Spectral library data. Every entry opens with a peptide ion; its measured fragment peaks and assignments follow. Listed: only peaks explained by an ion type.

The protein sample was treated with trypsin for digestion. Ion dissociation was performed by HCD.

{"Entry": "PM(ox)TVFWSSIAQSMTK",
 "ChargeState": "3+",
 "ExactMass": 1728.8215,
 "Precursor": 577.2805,
 "mzs": [120.081,129.103,130.086,147.113,159.092,245.097,248.163,287.138,318.147,328.137,346.144,379.202,417.217,427.203,445.215,466.236,564.286,574.274,592.280,594.294,665.331,778.408,865.458,952.481],
 "intensities": [100,52,16,38,76,12,11,6,7,8,8,7,7,10,25,15,7,8,15,8,44,14,12,11],
 "ann": ["imm F","y1-18","y1-17","y1","imm W","b2","y2","internal-AQS","a3","b3-18","b3","y3","a4","b4-18","b4","y4","a5","b5-18","b5","y5","y6","y7","y8","y9"]}
Chance of being right: 90%
Runners-up: P(ox)MTVFWSSIAQSMTK (prob. 5%)

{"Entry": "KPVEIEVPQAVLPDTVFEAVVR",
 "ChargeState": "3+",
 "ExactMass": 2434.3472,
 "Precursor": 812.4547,
 "mzs": [120.081,175.120,284.198,297.157,314.134,326.175,381.253,444.298,510.793,546.312,566.808,667.368,696.403,720.407,795.466,819.472,920.528,1002.573,1035.553,1091.615,1132.604,1190.683,1245.686,1303.764],
 "intensities": [48,22,5,12,6,6,9,8,11,17,8,5,6,18,47,8,17,6,9,25,100,10,16,5],
 "ann": ["imm F","y1","internal-AVL","internal-PQA","internal-PDT","internal-PVE","internal-AVLP","y4","b9^2","b10^2","y10^2","internal-PVEIEV","b6","y6","b7","y7","y8","b9-18","y9","b10","y10","b11","y11","b12"]}
Chance of being right: 99%